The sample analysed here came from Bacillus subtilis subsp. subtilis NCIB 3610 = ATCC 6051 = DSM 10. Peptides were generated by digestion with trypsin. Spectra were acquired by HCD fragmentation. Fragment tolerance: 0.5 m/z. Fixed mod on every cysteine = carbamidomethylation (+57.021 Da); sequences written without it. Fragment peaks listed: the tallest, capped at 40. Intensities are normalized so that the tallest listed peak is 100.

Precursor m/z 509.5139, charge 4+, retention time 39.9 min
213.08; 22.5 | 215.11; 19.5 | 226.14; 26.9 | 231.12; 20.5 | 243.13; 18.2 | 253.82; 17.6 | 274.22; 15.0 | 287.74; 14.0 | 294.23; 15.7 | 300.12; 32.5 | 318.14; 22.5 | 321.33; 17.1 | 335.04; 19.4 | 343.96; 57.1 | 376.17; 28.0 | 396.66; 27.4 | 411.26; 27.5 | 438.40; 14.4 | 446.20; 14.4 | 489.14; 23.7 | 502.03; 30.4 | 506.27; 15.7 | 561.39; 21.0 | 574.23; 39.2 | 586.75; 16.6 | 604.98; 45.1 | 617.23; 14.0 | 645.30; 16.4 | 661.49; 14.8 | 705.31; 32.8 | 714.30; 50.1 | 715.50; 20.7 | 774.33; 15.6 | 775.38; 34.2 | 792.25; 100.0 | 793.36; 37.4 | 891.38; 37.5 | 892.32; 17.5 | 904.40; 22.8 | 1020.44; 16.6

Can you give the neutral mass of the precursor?
2034.026 Da, where the mass equals 4 times (m/z − 1.00728).

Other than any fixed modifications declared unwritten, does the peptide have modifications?
None to report.

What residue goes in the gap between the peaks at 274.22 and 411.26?
gap=137.04; residue=histidine (H); residue mass=137.06

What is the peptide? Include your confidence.
  PKPDYLISTEVSMYHVR 99%

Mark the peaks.
226.14 (b2) | 274.22 (y2) | 287.74 (y4(2+)) | 396.66 (y6(2+)) | 411.26 (y3) | 446.20 (y7(2+)) | 561.39 (y9(2+)) | 574.23 (y4) | 604.98 (y10(2+)) | 661.49 (y11(2+)) | 705.31 (y5) | 714.30 (b6) | 715.50 (b6 M+1) | 774.33 (y6-H2O) | 792.25 (y6) | 793.36 (y6 M+1) | 891.38 (y7) | 892.32 (y7 M+1) | 1020.44 (y8)

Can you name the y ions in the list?
y2, y3, y4, y5, y6, y7, y8, y9, y10 and y11.